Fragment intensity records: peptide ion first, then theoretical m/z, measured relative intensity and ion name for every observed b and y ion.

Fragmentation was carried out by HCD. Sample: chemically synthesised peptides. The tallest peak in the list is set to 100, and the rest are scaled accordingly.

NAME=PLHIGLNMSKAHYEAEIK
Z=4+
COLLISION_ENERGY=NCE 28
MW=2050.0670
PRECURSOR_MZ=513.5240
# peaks
mass:614.317; i:100; ann:y16(3+)
mass:260.197; i:91; ann:y2
mass:588.306; i:91; ann:y10(2+)
mass:710.848; i:64; ann:y12(2+)
mass:518.309; i:56; ann:b5
mass:348.203; i:53; ann:b3
mass:653.827; i:53; ann:y11(2+)
mass:796.406; i:50; ann:b14(2+)
mass:147.113; i:49; ann:y1
mass:589.319; i:43; ann:y5
mass:795.901; i:42; ann:y14(2+)
mass:373.221; i:33; ann:b7(2+)
mass:531.273; i:31; ann:b14(3+)
mass:745.436; i:31; ann:b7
mass:752.383; i:29; ann:y6
mass:568.631; i:28; ann:y15(3+)
mass:597.966; i:26; ann:b16(3+)
mass:631.393; i:26; ann:b6
mass:211.144; i:24; ann:b2
mass:460.277; i:24; ann:y4
mass:544.790; i:24; ann:y9(2+)
mass:474.234; i:21; ann:y12(3+)
mass:652.012; i:21; ann:y17(3+)
mass:889.441; i:21; ann:y7
mass:259.658; i:19; ann:b5(2+)
mass:554.952; i:19; ann:b15(3+)
mass:896.446; i:19; ann:b16(2+)
mass:480.743; i:17; ann:y8(2+)
mass:530.936; i:17; ann:y14(3+)
mass:650.353; i:17; ann:b12(2+)
mass:852.443; i:17; ann:y15(2+)
mass:960.479; i:14; ann:y8
mass:445.224; i:12; ann:y7(2+)
mass:436.220; i:11; ann:y11(3+)
mass:316.200; i:10; ann:b6(2+)
mass:376.695; i:10; ann:y6(2+)
mass:767.390; i:9; ann:y13(2+)
mass:511.929; i:4; ann:y13(3+)
mass:363.529; i:3; ann:y9(3+)
mass:392.540; i:2; ann:y10(3+)

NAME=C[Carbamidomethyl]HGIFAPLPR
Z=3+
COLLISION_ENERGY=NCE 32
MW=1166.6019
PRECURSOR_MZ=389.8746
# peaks
mass:482.309; i:100; ann:y4
mass:272.172; i:59; ann:y2
mass:355.118; i:38; ann:b3
mass:468.202; i:29; ann:b4
mass:298.097; i:27; ann:b2
mass:175.119; i:24; ann:y1
mass:241.658; i:24; ann:y4(2+)
mass:615.271; i:19; ann:b5
mass:385.256; i:18; ann:y3
mass:686.308; i:9; ann:b6
mass:553.346; i:8; ann:y5

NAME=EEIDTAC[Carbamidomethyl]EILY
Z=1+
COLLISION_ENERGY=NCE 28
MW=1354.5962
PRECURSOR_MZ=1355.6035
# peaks
mass:948.362; i:100; ann:b8
mass:1061.446; i:59; ann:b9
mass:819.319; i:40; ann:b7
mass:659.288; i:36; ann:b6
mass:588.251; i:16; ann:b5
mass:1174.530; i:13; ann:b10
mass:372.177; i:11; ann:b3
mass:259.092; i:10; ann:b2
mass:487.203; i:9; ann:b4
mass:697.323; i:6; ann:y5
mass:295.165; i:2; ann:y2
mass:408.249; i:2; ann:y3

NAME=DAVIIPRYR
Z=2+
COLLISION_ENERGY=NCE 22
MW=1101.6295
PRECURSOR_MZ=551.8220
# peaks
mass:494.309; i:100; ann:y8(2+)
mass:591.336; i:27; ann:y4
mass:286.140; i:20; ann:b3
mass:399.224; i:18; ann:b4
mass:704.420; i:12; ann:y5
mass:175.119; i:7; ann:y1
mass:409.256; i:7; ann:y6(2+)
mass:512.308; i:7; ann:b5
mass:458.790; i:6; ann:y7(2+)
mass:187.071; i:5; ann:b2
mass:352.714; i:5; ann:y5(2+)
mass:817.504; i:5; ann:y6
mass:928.525; i:4; ann:b8
mass:296.172; i:3; ann:y4(2+)

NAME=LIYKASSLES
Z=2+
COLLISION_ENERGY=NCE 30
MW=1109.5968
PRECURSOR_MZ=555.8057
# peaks
mass:884.436; i:100; ann:y8
mass:227.175; i:73; ann:b2
mass:106.050; i:44; ann:y1
mass:876.519; i:33; ann:b8
mass:763.435; i:24; ann:b7
mass:235.092; i:13; ann:y2
mass:721.373; i:9; ann:y7
mass:997.520; i:9; ann:y9
mass:676.403; i:7; ann:b6
mass:1005.562; i:7; ann:b9
mass:589.371; i:5; ann:b5
mass:390.239; i:4; ann:b3
mass:499.264; i:3; ann:y9(2+)
mass:518.334; i:3; ann:b4
mass:438.763; i:2; ann:b8(2+)
mass:593.278; i:2; ann:y6

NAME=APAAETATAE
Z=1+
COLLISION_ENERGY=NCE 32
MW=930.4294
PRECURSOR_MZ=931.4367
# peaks
mass:240.134; i:100; ann:b3
mass:440.214; i:53; ann:b5
mass:311.171; i:51; ann:b4
mass:169.097; i:47; ann:b2
mass:541.262; i:46; ann:b6
mass:612.299; i:24; ann:b7
mass:713.346; i:10; ann:b8
mass:320.145; i:8; ann:y3
mass:219.098; i:7; ann:y2
mass:784.384; i:5; ann:b9
mass:148.060; i:4; ann:y1
mass:391.182; i:3; ann:y4
mass:492.230; i:3; ann:y5
mass:860.400; i:2; ann:y9
mass:621.273; i:1; ann:y6

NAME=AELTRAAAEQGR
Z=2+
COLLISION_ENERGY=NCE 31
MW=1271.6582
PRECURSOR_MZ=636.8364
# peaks
mass:536.797; i:100; ann:y10(2+)
mass:175.119; i:50; ann:y1
mass:360.199; i:50; ann:y3
mass:913.474; i:50; ann:b9
mass:201.087; i:25; ann:b2
mass:702.353; i:25; ann:y7

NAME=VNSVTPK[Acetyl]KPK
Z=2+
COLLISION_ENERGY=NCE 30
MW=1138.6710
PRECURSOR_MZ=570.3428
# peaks
mass:740.466; i:100; ann:y6
mass:639.419; i:89; ann:y5
mass:926.567; i:76; ann:y8
mass:214.119; i:47; ann:b2
mass:520.809; i:47; ann:y9(2+)
mass:463.787; i:39; ann:y8(2+)
mass:301.151; i:36; ann:b3
mass:839.535; i:32; ann:y7
mass:147.113; i:24; ann:y1
mass:244.166; i:22; ann:y2
mass:1040.610; i:16; ann:y9
mass:370.737; i:13; ann:y6(2+)
mass:501.267; i:3; ann:b5

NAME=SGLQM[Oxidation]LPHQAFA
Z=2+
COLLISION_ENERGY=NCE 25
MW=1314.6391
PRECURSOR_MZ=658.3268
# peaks
mass:670.331; i:100; ann:y6
mass:540.269; i:54; ann:b10(2+)
mass:613.803; i:45; ann:b11(2+)
mass:930.450; i:38; ann:y8
mass:237.123; i:36; ann:y2
mass:533.239; i:32; ann:b5
mass:783.415; i:29; ann:y7
mass:646.323; i:23; ann:b6
mass:1079.530; i:20; ann:b10
mass:504.750; i:19; ann:b9(2+)
mass:386.203; i:14; ann:b4
mass:573.278; i:14; ann:y5
mass:880.435; i:11; ann:b8
mass:529.758; i:10; ann:y9(2+)
mass:436.219; i:7; ann:y4
mass:1008.493; i:7; ann:b9
mass:1058.509; i:6; ann:y9
mass:465.729; i:4; ann:y8(2+)
mass:308.160; i:3; ann:y3
mass:614.811; i:3; ann:y11(2+)
mass:743.376; i:3; ann:b7
mass:258.145; i:2; ann:b3

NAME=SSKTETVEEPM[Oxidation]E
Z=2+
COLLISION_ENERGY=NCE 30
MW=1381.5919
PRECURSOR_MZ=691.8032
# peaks
mass:392.149; i:100; ann:y3
mass:991.458; i:20; ann:b9
mass:295.096; i:15; ann:y2
mass:733.373; i:10; ann:b7
mass:862.415; i:8; ann:b8
mass:533.257; i:5; ann:b5
mass:634.304; i:5; ann:b6
mass:521.191; i:4; ann:y4
mass:148.060; i:3; ann:y1
mass:544.759; i:3; ann:b10(2+)
mass:303.166; i:2; ann:b3
mass:404.214; i:2; ann:b4
mass:496.233; i:2; ann:b9(2+)
mass:650.234; i:2; ann:y5
mass:749.302; i:1; ann:y6

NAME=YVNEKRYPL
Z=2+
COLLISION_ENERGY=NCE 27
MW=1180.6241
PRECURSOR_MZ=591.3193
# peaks
mass:919.500; i:100; ann:y7
mass:460.253; i:86; ann:y7(2+)
mass:509.788; i:43; ann:y8(2+)
mass:229.155; i:29; ann:y2
mass:263.139; i:29; ann:b2
mass:676.414; i:29; ann:y5
mass:805.457; i:14; ann:y6
mass:953.484; i:14; ann:b7